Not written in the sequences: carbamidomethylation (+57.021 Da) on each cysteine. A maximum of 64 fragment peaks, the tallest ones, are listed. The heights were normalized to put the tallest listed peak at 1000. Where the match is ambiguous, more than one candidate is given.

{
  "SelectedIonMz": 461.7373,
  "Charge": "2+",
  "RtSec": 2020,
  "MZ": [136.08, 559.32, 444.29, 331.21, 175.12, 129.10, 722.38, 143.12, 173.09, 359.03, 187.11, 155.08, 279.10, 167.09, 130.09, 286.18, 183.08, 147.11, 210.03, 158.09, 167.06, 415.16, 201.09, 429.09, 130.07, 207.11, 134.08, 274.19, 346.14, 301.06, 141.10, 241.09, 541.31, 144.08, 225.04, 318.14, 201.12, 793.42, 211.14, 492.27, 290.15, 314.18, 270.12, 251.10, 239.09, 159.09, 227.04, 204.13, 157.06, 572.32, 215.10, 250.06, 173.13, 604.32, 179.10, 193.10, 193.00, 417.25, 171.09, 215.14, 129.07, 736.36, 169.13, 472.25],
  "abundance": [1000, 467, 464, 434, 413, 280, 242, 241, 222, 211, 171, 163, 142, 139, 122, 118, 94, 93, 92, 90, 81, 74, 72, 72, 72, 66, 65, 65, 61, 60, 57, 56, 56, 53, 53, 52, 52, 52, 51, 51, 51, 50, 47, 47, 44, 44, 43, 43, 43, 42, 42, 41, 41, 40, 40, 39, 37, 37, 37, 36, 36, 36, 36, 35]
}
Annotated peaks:
mz,ion
136.08,imm. Y
158.09,y1-NH3
173.09,a2
175.12,y1
183.08,b2-H2O
201.09,b2
251.10,int YN[Deamidated]-CO
274.19,y2
279.10,int YN[Deamidated]
314.18,y3-NH3
331.21,y3
346.14,b3-H2O
444.29,y4
559.32,y5
722.38,y6
793.42,y7
Sequences that fit: {"EAYN[Deamidated]LGVR": 0.99}
PTMs: deamidation on N4; Theoretical neutral mass: 921.4556 Da; Error: +4.8 ppm; Bond coverage: 7 of 7; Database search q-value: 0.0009; Order not shown by the fragments: none

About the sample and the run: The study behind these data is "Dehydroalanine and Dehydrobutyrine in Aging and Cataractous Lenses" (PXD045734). Material from Homo sapiens was analysed. Sample conditions: material: lens fiber cells; extract: urea-insoluble fraction; lens region: outer nucleus. Protein digestion was performed with trypsin. Mass spectrometer: Q Exactive. Fragmentation method: HCD.